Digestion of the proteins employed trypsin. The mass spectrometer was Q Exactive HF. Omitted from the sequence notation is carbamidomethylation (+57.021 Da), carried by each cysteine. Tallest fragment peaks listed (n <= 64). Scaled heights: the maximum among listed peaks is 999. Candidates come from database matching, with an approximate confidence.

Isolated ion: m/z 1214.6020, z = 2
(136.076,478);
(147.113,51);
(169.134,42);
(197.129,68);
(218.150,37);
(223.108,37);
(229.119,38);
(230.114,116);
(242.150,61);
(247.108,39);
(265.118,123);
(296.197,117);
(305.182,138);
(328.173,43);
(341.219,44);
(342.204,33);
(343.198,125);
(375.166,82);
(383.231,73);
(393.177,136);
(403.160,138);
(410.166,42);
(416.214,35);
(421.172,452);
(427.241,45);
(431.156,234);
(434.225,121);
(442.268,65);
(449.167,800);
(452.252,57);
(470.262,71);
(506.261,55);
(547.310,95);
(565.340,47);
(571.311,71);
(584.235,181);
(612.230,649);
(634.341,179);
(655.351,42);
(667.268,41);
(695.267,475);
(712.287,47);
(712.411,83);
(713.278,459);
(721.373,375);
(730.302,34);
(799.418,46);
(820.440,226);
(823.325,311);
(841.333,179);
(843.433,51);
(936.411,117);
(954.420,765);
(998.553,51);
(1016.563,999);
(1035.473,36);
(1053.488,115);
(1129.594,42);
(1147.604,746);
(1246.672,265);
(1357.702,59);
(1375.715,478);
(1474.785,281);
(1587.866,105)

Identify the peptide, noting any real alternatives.
  (-17.03)-QSSYYTQLVEVMPVVSSLESAK (0.99)

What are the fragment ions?
y1 +K	147.113
y2 +A	218.150
y3 +S	305.182
y4 +E	434.225
y5 +L	547.310
y6 +S	634.341
y7 +S	721.373
y8 +V	820.440
y10 +PV	1016.563
y11 +M	1147.604
y12 +V	1246.672
y13 +E	1375.715
y14 +V	1474.785
y15 +L	1587.866
b4	449.167
b5 +Y	612.230
b6 +T	713.278
b7 +Q	841.333
b8 +L	954.420
b9 +V	1053.488
y4-H2O	416.214
y10-H2O	998.553
y11-H2O	1129.594
y13-H2O	1357.702
b4-H2O	431.156
b6-H2O	695.267
b7-H2O	823.325
b8-H2O	936.411
b9-H2O	1035.473
a4	421.172
a5	584.235
int. PV-CO	169.134
int. PV	197.129
int. VE	229.119
int. TQ	230.114
int. QL	242.150
int. YT-H2O	247.108
int. YT	265.118
int. PVV	296.197
int. QLV	341.219
int. LVE	342.204
int. TQL	343.198
int. YTQ-H2O	375.166
int. PVVS	383.231
int. YTQ	393.177
int. VMPV	427.241
int. TQLV	442.268
int. QLVE	470.262
int. YTQL	506.261
Y immonium	136.076

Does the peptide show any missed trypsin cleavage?
None.

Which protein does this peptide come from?
Rhodanese domain-containing protein (HCBAA847_0184, A0AAI8QG75), residues 33 to 54.